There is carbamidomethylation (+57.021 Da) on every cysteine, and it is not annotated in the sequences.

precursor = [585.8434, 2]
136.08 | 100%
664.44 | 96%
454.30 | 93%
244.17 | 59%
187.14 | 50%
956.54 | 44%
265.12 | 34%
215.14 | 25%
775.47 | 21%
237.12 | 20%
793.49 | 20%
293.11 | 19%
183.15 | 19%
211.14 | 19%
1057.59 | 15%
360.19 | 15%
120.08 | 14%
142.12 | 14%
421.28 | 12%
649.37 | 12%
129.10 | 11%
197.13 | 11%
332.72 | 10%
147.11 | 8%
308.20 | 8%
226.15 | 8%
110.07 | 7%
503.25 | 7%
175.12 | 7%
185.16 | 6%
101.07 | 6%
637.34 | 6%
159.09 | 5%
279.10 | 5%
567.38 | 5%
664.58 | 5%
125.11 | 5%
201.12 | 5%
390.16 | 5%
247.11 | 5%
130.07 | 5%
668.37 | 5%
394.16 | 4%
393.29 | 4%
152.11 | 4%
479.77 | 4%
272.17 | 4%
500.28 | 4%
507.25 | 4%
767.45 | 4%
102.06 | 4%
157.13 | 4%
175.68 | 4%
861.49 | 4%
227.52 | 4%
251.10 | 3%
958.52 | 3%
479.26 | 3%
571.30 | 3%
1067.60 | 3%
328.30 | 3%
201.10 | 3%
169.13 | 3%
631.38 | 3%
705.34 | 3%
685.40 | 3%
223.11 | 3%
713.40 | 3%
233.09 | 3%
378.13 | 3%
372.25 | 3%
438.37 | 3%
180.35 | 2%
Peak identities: 102.06 is immonium E, 129.10 is y1-H2O, 136.08 is immonium Y, 147.11 is y1, 183.15 is internal PI-CO, 187.14 is a2, 197.13 is b2-H2O, 211.14 is internal PI, 215.14 is b2, 226.15 is y2-H2O, 237.12 is internal TY-CO, 244.17 is y2, 247.11 is internal TY-H2O, 265.12 is internal TY, 293.11 is internal YE, 308.20 is internal PIP, 332.72 is y6²⁺, 360.19 is b3-H2O, 390.16 is internal YEP, 394.16 is internal TYE, 421.28 is internal PIPL, 454.30 is y4, 503.25 is internal YEPI, 507.25 is b4, 567.38 is y5, 664.44 is y6, 775.47 is y7-H2O, 793.49 is y7, 956.54 is y8, 1057.59 is y9
Candidate: LTYEPIPLPK (0.99)
Modifications: none; Monoisotopic mass: 1169.6696 Da; Precursor error: +2.2 ppm; Matched intensity: 79%; Bond coverage: 8 of 9; Species: Saccharomyces cerevisiae; Precursor neutral mass: 1169.672 Da

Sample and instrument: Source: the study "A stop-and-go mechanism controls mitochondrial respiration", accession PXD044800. The sample originates from Saccharomyces cerevisiae. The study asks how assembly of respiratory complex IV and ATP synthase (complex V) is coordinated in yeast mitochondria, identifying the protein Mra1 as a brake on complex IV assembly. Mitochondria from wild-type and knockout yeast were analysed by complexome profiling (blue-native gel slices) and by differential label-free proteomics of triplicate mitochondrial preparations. The sample: material: mitochondria. Peptides were produced with trypsin as the protease. Acquisition was done on Orbitrap Exploris 480.